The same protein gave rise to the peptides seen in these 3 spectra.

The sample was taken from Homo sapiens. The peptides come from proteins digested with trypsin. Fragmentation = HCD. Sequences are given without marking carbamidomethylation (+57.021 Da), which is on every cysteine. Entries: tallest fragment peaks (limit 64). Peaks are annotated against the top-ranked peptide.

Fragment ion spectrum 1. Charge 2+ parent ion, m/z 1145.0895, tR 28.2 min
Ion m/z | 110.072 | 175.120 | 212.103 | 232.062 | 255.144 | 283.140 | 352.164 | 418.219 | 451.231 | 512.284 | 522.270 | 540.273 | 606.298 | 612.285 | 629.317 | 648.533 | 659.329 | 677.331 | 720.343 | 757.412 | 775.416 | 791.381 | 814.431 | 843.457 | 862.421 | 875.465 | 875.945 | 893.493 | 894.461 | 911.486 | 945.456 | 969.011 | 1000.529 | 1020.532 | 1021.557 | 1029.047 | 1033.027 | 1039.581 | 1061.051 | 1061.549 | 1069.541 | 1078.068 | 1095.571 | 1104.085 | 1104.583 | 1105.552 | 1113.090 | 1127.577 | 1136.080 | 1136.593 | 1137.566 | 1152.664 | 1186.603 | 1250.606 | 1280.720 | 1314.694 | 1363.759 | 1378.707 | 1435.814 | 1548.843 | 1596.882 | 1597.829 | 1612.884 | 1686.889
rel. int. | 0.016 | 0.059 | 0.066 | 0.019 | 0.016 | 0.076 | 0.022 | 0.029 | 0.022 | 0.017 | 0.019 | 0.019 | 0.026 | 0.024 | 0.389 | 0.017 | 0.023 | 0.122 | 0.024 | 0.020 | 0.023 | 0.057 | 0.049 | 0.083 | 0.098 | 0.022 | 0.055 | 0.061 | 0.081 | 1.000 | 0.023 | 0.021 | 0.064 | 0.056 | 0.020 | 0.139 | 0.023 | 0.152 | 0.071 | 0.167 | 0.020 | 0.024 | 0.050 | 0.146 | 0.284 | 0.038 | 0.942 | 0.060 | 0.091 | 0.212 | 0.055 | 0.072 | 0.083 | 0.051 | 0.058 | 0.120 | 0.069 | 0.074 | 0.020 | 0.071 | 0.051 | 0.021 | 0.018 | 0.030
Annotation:
- 911.486: y8
- 1113.090: parent-CH4SO++
- 629.317: y5
- 1136.593: parent-NH3++
- 1061.549: y20++ 13C
- 1039.581: y9
- 1029.047: y20-CH4SO++
- 677.331: b8
- 1314.694: b14-CH4SO
- 862.421: b10
- 1136.080: parent-H2O++
- 843.457: y15-CH4SO++
- 1186.603: b13-CH4SO
- 894.461: y8-NH3
- 283.140: b4
- 1378.707: b14
- 1152.664: y10
- 1061.051: y20++
- 1548.843: y14-CH4SO
- 1363.759: y12-CH4SO
- 212.103: internal PN
- 175.120: y1
- 1280.720: y11
- 791.381: b9
- 1250.606: b13
- 814.431: y7
- 418.219: y3
- 612.285: y5-NH3
- 659.329: b8-H2O
- 945.456: b11-CH4SO
- 875.465: y15++
- 757.412: y6
- 540.273: b7
- 522.270: b7-H2O
- 512.284: a7
- 110.072: imm. H
- 255.144: a4
Proposed peptide: APGGASVHNAM[Oxidation]QLKPGKPNGWR, 0.99

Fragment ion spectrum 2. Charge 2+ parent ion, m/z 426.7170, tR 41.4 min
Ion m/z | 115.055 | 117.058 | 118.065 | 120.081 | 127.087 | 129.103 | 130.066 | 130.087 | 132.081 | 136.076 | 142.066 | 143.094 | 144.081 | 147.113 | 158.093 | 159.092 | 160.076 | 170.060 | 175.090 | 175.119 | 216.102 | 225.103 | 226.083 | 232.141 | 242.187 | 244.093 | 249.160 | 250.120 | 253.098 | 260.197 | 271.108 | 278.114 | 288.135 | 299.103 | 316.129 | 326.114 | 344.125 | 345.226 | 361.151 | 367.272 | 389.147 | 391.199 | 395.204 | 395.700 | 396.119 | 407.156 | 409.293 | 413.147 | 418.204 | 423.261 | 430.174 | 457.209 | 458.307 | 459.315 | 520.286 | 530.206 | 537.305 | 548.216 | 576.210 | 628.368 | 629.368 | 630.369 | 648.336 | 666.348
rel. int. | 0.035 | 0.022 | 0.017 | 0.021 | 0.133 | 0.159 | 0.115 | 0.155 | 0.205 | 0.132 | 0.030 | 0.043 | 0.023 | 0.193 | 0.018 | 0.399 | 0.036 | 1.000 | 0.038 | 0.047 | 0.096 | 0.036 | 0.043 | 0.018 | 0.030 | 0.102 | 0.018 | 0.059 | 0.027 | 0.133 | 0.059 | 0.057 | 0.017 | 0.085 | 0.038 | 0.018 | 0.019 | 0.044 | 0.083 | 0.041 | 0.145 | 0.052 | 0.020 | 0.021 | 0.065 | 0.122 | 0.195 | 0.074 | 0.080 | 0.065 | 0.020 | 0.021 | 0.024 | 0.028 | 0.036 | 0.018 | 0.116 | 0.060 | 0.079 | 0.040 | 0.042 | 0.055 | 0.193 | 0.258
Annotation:
- 159.092: imm. W
- 666.348: y5
- 648.336: y5-H2O
- 147.113: y1
- 129.103: y1-H2O
- 130.087: y1-NH3
- 389.147: internal ENY-H2O
- 260.197: y2
- 136.076: imm. Y
- 407.156: internal ENY
- 537.305: y4
- 418.204: parent-NH3++
- 576.210: b4-NH3
- 413.147: b3-NH3
- 423.261: y3
- 391.199: internal NYL
- 316.129: b2
- 242.187: y2-H2O
- 430.174: b3
- 288.135: a2
Proposed peptide: WENYLK, 0.99

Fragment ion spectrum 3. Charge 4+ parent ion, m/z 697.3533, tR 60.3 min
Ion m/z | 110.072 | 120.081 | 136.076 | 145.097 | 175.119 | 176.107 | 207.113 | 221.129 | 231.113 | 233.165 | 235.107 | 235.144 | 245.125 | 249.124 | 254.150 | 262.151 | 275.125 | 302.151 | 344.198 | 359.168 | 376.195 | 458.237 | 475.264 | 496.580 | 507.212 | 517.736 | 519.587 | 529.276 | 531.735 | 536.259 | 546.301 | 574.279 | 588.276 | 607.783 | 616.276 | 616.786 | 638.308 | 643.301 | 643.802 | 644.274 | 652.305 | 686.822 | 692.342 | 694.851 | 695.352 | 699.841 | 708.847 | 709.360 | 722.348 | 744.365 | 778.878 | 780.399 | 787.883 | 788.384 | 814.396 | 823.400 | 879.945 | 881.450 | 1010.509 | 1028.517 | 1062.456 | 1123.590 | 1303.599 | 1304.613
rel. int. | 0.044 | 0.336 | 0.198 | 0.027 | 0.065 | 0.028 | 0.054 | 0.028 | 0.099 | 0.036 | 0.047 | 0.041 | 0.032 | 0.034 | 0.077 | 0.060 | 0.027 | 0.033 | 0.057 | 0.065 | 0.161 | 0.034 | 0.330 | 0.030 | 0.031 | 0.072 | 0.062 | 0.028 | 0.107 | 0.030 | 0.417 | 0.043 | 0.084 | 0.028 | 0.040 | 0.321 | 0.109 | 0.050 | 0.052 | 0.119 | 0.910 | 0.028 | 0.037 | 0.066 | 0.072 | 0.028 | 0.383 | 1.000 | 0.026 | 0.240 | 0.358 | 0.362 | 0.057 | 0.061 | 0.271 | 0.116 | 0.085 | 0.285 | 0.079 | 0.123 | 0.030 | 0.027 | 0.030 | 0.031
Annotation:
- 709.360: y6
- 652.305: b12++
- 546.301: y5
- 708.847: b13++
- 780.399: y7
- 778.878: b15-H2O++
- 120.081: imm. F
- 475.264: y4
- 616.786: b11++
- 881.450: y8
- 814.396: b16-H2O++
- 744.365: b14++
- 136.076: imm. Y
- 376.195: y3
- 1028.517: y9
- 644.274: b5
- 823.400: b16++
- 531.735: b9++
- 231.113: internal FT-H2O
- 879.945: b17++
- 588.276: b10++
- 1010.509: y9-H2O
- 175.119: y1
- 359.168: y3-NH3
- 788.384: b15++ 13C
- 262.151: y2
- 787.883: b15++
- 207.113: internal AY-CO
- 643.802: b12-H2O++ 13C
- 643.301: b12-H2O++
- 235.107: internal AY
- 110.072: imm. H
- 616.276: a5
- 692.342: y6-NH3
- 249.124: internal FT
- 458.237: y4-NH3
- 245.125: y2-NH3
- 1304.613: b12 13C
- 507.212: b4
- 496.580: b14+++
- 1303.599: b12
- 1062.456: b9
- 699.841: b13-H2O++
- 529.276: y5-NH3
- 607.783: b11-H2O++
- 221.129: internal FT-CO
- 1123.590: y10-H2O
- 275.125: internal HH
Proposed peptide: MTHHHPTGYLGALASALFTAYAVNSR, 0.99

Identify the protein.
ADP-ribosylhydrolase ARH1 (ADPRH, P54922).

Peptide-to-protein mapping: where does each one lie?
APGGASVHNAMQLKPGKPNGWR (98-119), MTHHHPTGYLGALASALFTAYAVNSR (161-186), WENYLK (227-232).

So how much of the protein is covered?
Covered: 54 of 357 residues = 15%.